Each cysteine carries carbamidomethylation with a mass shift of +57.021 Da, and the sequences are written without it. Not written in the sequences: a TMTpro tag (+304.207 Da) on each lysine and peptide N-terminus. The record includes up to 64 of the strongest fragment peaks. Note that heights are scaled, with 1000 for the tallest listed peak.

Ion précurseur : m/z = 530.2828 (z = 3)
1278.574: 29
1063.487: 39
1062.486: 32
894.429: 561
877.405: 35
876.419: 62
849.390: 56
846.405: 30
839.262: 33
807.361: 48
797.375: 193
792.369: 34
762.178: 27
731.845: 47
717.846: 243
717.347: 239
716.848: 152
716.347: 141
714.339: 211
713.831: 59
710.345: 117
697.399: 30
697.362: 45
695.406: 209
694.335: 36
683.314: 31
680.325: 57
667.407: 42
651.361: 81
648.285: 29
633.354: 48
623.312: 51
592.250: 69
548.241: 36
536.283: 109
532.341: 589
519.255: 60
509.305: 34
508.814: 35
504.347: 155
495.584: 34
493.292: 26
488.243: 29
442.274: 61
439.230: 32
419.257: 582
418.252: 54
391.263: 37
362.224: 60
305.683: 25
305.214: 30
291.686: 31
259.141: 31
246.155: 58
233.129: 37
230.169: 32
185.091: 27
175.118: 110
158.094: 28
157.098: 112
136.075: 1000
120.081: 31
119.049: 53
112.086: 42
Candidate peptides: {"NLYPSSSPYTR": "very high, 99%"}
Chemical formula: C65[13C]7H110N16[15N]2O22; Theoretical neutral mass: 1587.8218 Da; Backbone bonds with an ion: 9 of 10; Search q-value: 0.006; Taxon: Homo sapiens; Precursor neutral mass: 1587.827 Da
Ion assignments: 136.075 is imm. Y | 532.341 is b2 | 419.257 is b1 | 894.429 is y8 | 695.406 is b3 | 797.375 is y7 | 504.347 is a2 | 710.345 is y6 | 157.098 is int. PS-28 | 175.118 is y1 | 536.283 is y4 | 876.419 is y8-18 | 519.255 is y4-17 | 623.312 is y5 | 667.407 is a3 | 112.086 is imm. R-17 | 391.263 is a1 | 877.405 is y8-17 | 439.230 is y3 | 259.141 is y2-17 | 305.214 is tag ion | 158.094 is y1-17 | 185.091 is int. PS

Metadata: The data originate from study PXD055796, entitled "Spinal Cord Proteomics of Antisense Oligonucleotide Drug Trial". Species sampled: Homo sapiens. Conditions of this sample: run type: fraction series; material: spinal cord tissue; extract: high-pH reversed-phase peptide fraction; fraction: 87. Digestion of the proteins employed trypsin. Instrument and fragmentation method: Orbitrap Astral, HCD.